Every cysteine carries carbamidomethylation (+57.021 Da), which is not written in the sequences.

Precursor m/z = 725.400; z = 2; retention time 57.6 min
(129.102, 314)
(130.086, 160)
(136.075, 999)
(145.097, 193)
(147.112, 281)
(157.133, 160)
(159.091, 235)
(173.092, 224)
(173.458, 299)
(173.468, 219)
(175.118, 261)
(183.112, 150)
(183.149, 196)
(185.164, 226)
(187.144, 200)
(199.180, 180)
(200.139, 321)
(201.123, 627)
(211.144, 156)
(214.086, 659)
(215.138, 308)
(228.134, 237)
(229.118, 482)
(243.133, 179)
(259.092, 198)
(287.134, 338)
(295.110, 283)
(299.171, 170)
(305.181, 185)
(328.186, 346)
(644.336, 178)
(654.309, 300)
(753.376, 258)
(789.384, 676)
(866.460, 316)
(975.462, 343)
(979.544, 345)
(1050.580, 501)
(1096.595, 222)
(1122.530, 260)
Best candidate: TANIALLVYADGTK (99%)
Mods: none; Formula: C65H108N16O21; Monoisotopic mass: 1448.7875 Da; Explained intensity: 38%; Neutral mass: 1448.785 Da; Order not shown by the fragments: T1-A2, Y9-D11, G12-T13
Annotation:
y1	147.11
y3	305.18
y6	654.31
y7	753.38
y8	866.46
y9	979.54
y10	1050.58
b2	173.09
b3	287.13
y1-H2O	129.10
y1-NH3	130.09
a2	145.10
internal ANI	299.17
immonium Y	136.08

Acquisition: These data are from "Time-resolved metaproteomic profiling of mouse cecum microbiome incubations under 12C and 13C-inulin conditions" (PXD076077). Proteolysis: trypsin. Fragmentation: HCD; instrument: Orbitrap Fusion.